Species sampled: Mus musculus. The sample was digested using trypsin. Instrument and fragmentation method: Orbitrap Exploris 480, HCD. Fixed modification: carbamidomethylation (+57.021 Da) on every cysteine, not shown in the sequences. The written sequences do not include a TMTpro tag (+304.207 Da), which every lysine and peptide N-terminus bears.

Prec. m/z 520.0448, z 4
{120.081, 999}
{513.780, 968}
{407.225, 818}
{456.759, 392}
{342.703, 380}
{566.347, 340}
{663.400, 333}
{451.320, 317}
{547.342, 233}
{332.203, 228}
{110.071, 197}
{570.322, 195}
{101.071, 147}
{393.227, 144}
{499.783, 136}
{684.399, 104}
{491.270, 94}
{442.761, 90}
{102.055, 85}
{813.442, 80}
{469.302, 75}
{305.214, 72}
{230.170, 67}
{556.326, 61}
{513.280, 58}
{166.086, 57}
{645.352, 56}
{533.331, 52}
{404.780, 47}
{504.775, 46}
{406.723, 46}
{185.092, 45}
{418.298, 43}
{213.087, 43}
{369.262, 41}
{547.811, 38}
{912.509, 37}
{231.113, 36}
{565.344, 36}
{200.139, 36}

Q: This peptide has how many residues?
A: It has 12 residues.

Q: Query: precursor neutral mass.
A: M = (m/z − 1.00728) × 4 = 2076.150 Da.

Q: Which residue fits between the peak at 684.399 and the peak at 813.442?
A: A gap of 129.043 fits glutamate (E), residue mass 129.043.

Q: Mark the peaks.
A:
y1 +K	451.320
y2 +D	566.347
y3 +P	663.400
y3(2+)	332.203
b1 +L	418.298
b2 +E	547.342
b3 +H	684.399
b3(2+)	342.703
b4 +E	813.442
b4(2+)	407.225
b5 +V	912.509
b5(2+)	456.759
b6(2+) +N	513.780
b7(2+) +I	570.322
b6-H2O(2+)	504.775
int. PD-CO	185.092
int. PD	213.087
immonium Q	101.071
immonium E	102.055
immonium H	110.071
immonium F	120.081
tag ion	305.214

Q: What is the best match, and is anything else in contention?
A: LEHEVNIQFPDK (almost certain)